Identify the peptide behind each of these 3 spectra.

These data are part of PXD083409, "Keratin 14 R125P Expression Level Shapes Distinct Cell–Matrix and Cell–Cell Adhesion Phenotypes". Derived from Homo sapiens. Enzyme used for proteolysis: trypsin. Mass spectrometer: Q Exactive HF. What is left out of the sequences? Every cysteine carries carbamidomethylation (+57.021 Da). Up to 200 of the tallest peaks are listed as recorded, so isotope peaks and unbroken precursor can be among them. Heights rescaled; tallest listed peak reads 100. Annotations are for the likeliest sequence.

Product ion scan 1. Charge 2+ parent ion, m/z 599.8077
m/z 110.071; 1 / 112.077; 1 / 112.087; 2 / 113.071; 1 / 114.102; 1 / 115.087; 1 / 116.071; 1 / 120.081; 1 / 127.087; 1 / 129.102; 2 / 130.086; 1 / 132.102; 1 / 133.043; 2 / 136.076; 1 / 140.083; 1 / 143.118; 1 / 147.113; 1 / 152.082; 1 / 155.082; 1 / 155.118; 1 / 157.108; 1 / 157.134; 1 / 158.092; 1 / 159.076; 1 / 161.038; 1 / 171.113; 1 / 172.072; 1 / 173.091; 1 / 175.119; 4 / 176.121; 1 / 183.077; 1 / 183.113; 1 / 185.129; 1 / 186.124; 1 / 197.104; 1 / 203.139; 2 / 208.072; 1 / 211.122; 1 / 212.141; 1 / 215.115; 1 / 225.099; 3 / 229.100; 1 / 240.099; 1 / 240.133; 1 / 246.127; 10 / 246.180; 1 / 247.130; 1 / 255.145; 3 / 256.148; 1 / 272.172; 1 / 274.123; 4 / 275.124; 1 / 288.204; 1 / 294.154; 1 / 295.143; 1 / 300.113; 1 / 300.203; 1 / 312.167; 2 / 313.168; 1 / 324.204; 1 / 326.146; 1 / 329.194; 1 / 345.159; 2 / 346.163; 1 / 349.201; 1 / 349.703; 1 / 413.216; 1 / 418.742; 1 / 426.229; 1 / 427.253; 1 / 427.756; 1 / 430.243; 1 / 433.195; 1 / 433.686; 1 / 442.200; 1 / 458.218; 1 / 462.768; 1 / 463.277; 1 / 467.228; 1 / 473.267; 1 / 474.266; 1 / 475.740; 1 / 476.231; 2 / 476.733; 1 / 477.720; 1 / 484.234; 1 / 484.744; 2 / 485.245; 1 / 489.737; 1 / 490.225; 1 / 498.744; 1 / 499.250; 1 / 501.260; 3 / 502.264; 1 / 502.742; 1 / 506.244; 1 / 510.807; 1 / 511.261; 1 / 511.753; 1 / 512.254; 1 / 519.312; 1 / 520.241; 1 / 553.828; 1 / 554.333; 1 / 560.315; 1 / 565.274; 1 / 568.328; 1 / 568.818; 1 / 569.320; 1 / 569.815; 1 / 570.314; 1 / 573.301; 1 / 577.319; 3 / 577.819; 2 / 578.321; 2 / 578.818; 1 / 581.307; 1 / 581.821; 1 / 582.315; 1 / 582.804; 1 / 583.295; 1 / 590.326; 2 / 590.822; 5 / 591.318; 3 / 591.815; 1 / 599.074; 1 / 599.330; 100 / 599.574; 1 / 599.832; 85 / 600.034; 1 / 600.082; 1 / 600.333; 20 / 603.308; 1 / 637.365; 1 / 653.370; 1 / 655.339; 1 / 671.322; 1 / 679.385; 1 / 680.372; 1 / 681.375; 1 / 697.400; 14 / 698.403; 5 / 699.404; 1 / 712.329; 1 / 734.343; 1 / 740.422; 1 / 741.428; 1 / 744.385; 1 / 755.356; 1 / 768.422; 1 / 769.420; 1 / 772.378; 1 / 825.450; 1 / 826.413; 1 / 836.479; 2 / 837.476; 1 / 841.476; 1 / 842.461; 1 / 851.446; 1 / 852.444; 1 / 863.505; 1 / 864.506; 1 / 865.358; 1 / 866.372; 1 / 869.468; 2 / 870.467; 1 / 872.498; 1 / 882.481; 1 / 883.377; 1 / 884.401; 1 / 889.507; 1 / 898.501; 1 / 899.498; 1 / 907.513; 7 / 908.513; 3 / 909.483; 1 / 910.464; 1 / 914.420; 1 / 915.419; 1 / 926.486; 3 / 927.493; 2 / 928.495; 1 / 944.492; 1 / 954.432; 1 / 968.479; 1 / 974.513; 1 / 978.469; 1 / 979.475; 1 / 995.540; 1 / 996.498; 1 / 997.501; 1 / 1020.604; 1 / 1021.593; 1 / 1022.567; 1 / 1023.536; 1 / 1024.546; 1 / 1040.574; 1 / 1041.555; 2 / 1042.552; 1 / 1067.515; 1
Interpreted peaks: {"132.10": "y1+", "203.14": "y2+", "974.51": "y9+", "225.10": "b2+", "326.15": "b3+", "712.33": "b6+", "442.20": "b8++", "498.74": "b9++", "1067.52": "b10+", "185.13": "y2-H2O+", "565.27": "b5-H2O+", "866.37": "b8-NH3+", "433.20": "b8-H2O++", "433.69": "b8-NH3++", "978.47": "b9-H2O+", "489.74": "b9-H2O++", "490.23": "b9-NH3++", "197.10": "a2+", "110.07": "Imm-H", "499.25": "b9++ isotope"}
First choice: SHTKEENGLAL
Posterior probability: 90%
Mass error: +1.6 ppm | Matched intensity: 4% | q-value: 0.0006 | Observed mass: 1197.601 Da

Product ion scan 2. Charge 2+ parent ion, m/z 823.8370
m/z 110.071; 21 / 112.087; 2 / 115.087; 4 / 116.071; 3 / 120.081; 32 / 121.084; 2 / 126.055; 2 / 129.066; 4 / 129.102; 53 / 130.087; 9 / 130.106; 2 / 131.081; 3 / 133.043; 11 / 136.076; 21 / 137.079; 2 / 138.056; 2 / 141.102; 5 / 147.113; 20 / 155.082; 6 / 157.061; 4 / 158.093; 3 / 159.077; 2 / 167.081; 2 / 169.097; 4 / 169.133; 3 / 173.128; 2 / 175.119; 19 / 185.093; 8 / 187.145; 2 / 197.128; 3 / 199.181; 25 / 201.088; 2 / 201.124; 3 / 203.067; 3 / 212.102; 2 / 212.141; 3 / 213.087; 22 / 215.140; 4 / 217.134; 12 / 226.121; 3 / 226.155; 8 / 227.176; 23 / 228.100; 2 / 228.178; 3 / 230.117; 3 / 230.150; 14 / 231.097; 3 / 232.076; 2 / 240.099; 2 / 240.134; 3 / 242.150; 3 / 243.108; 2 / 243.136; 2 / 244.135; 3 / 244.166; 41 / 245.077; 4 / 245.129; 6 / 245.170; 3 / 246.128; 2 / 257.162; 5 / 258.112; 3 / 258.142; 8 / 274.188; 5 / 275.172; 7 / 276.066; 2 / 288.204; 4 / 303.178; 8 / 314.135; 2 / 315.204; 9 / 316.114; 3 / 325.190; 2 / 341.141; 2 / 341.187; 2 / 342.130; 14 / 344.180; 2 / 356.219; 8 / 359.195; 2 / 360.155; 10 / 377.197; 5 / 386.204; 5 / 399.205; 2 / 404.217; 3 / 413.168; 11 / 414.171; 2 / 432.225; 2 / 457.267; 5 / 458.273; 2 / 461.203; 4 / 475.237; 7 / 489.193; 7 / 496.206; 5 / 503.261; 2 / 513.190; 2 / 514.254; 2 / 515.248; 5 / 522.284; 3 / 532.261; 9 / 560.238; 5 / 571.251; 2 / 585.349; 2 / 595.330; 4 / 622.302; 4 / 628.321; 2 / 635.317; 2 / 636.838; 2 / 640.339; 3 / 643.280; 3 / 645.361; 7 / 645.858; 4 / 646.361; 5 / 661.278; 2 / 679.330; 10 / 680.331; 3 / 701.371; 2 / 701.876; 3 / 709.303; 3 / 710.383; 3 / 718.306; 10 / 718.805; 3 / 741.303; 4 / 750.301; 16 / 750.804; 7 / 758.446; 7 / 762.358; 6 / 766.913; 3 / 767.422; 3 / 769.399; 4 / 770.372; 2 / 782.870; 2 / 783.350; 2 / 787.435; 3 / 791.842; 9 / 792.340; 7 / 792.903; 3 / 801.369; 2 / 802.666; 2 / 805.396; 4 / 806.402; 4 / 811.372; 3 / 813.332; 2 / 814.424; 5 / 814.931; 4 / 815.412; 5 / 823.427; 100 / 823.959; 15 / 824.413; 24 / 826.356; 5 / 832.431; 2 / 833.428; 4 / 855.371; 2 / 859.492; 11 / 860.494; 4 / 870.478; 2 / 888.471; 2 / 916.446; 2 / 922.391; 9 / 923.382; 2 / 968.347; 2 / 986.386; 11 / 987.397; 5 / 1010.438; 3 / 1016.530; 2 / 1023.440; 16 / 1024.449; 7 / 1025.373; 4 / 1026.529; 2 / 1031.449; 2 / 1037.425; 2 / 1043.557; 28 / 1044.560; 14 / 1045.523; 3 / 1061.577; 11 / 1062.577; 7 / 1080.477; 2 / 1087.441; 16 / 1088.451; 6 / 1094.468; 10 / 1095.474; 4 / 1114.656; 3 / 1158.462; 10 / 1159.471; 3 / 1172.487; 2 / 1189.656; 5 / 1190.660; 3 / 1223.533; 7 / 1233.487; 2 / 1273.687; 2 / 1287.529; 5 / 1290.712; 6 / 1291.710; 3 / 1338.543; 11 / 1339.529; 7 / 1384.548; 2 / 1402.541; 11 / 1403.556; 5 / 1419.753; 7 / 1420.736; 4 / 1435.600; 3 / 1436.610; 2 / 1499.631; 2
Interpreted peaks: {"147.11": "y1+", "244.17": "y2+", "315.20": "y3+", "475.24": "y4+", "622.30": "y5+", "679.33": "y6+", "826.36": "y7+", "986.39": "y8+", "1087.44": "y9+", "1158.46": "y10+", "1287.53": "y11+", "1402.54": "y12+", "750.30": "y13++", "245.13": "b2+", "360.16": "b3+", "489.19": "b4+", "560.24": "b5+", "661.28": "b6+", "968.35": "b8+", "1025.37": "b9+", "129.10": "y1-H2O+", "130.09": "y1-NH3+", "226.16": "y2-H2O+", "762.36": "y7-CH4SO+", "922.39": "y8-CH4SO+", "1023.44": "y9-CH4SO+", "1338.54": "y12-CH4SO+", "1384.55": "y12-H2O+", "1435.60": "y13-CH4SO+", "718.31": "y13-CH4SO++", "741.30": "y13-H2O++", "643.28": "b6-H2O+", "217.13": "a2+", "461.20": "a4+", "791.84": "precursor-CH4SO++", "316.11": "int. DEA", "342.13": "int. PDE", "413.17": "int. PDEA", "120.08": "Imm-F", "133.04": "Imm-C(cam)", "121.08": "Imm-F isotope", "130.11": "y1-H2O+ isotope", "245.17": "y2+ isotope", "414.17": "int. PDEA isotope", "680.33": "y6+ isotope", "718.81": "y13-CH4SO++ isotope", "750.80": "y13++ isotope", "792.34": "precursor-CH4SO++ isotope", "987.40": "y8+ isotope", "1024.45": "y9-CH4SO+ isotope", "1088.45": "y9+ isotope", "1159.47": "y10+ isotope", "1403.56": "y12+ isotope", "1436.61": "y13-CH4SO+ isotope"}
First choice: FPDEATCM[Oxidation]GFCAPK
Posterior probability: 99%
Mass error: +1.2 ppm | Matched intensity: 38% | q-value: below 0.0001 | Observed mass: 1645.659 Da

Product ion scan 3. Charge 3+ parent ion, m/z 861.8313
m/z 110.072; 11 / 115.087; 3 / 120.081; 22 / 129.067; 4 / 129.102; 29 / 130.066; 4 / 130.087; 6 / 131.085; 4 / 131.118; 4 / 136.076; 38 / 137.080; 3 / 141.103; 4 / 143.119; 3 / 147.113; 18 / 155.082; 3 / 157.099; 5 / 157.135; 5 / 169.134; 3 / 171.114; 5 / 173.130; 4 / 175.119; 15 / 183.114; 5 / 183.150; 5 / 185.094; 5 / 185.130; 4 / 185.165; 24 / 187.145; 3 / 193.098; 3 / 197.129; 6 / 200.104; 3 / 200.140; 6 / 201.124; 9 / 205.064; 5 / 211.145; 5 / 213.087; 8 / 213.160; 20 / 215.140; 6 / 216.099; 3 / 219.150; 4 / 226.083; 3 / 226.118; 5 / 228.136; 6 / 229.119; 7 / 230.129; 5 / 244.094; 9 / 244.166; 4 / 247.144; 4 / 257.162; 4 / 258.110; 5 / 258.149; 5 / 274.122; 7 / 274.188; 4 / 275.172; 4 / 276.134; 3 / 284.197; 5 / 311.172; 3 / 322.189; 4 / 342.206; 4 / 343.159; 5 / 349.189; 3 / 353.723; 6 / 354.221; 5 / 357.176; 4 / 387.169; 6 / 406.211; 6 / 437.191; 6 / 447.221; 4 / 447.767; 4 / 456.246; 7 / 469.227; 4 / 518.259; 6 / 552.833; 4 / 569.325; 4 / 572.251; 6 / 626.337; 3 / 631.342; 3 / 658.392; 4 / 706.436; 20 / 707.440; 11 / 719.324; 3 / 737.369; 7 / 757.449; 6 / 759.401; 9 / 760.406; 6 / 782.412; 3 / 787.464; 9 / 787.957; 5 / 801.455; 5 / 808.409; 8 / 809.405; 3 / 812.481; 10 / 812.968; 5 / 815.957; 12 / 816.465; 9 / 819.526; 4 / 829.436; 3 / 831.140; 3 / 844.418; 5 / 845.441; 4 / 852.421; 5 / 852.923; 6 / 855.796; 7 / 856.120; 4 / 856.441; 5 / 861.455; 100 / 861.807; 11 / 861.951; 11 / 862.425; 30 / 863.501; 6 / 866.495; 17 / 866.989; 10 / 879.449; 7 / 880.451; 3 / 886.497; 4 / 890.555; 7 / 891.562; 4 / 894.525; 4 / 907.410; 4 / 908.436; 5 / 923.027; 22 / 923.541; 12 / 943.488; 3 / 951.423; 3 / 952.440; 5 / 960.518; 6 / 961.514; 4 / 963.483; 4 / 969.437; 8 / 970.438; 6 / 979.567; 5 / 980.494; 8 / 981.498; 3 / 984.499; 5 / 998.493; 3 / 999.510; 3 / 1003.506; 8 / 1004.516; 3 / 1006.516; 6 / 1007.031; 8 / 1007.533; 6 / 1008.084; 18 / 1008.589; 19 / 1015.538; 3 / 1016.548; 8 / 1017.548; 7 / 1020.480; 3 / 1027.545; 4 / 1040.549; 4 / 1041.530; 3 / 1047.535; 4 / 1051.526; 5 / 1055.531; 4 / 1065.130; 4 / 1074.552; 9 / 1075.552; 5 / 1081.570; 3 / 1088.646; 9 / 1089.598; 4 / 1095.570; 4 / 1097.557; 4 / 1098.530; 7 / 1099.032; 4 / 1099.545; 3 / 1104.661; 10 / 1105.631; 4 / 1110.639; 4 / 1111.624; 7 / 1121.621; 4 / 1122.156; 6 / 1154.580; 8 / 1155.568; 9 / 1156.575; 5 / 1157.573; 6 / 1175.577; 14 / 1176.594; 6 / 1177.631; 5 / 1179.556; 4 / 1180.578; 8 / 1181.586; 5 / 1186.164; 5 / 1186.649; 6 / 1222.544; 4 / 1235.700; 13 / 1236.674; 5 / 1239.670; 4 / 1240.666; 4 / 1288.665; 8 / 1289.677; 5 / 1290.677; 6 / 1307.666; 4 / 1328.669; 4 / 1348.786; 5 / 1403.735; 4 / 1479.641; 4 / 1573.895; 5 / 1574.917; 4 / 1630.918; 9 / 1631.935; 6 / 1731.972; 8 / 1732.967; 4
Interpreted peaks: {"147.11": "y1+", "1573.90": "y13+", "1630.92": "y14+", "815.96": "y14++", "1731.97": "y15+", "866.50": "y15++", "923.03": "y16++", "979.57": "y17++", "1008.08": "y18++", "1186.16": "y21++", "213.16": "b2+", "342.21": "b3+", "456.25": "b4+", "569.33": "b5+", "1235.70": "b12+", "1348.79": "b13+", "129.10": "y1-H2O+", "130.09": "y1-NH3+", "757.45": "y6-NH3+", "1089.60": "b20-H2O++", "185.17": "a2+", "284.20": "int. LGI", "343.16": "int. VEN", "357.18": "int. ENL", "120.08": "Imm-F", "816.47": "y14++ isotope", "866.99": "y15++ isotope", "1008.59": "y18++ isotope", "1631.94": "y14+ isotope", "1732.97": "y15+ isotope"}
First choice: IVENLGILTGPQLFSLNKEELKK
Posterior probability: 99%
Mass error: +1.4 ppm | Matched intensity: 23% | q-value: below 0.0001 | Observed mass: 2582.472 Da